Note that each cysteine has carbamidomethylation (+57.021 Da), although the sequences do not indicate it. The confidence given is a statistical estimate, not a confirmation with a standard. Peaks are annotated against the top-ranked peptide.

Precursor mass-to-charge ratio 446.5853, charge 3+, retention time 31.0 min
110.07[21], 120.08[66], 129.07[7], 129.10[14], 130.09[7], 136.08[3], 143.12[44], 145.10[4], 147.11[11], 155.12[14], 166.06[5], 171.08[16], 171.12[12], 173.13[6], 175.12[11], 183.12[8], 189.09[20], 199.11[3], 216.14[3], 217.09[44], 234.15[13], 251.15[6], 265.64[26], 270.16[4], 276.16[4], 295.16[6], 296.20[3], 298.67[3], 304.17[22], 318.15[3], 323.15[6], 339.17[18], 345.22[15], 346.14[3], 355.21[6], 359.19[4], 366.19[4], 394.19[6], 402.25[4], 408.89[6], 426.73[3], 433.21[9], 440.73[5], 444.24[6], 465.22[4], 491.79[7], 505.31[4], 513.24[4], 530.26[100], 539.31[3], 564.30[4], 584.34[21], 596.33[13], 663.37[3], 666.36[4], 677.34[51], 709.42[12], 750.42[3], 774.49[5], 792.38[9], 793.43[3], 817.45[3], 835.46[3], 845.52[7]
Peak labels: 110.07: H immonium, 129.10: y1-H2O, 130.09: y1-NH3, 136.08: Y immonium, 147.11: y1, 251.15: b2, 345.22: y3, 359.19: b6^2, 408.89: y10^3, 440.73: b7^2, 444.24: y7^2, 750.42: y6
Best candidate: IHTVHEYIPTK
Match confidence: fairly confident, 90%
Molecular formula: C62H96N16O17
Backbone bonds with an ion: 8 of 10
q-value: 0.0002
Residues the ladder does not order: T3-V4, P9-T10

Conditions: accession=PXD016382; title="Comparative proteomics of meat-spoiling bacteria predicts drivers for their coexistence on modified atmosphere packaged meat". The sample: material: bacterial cells; medium: meat simulation medium; time: exponential growth phase. Proteins were subjected to digestion with trypsin. Mass spectrometer Q Exactive HF-X, fragmentation HCD.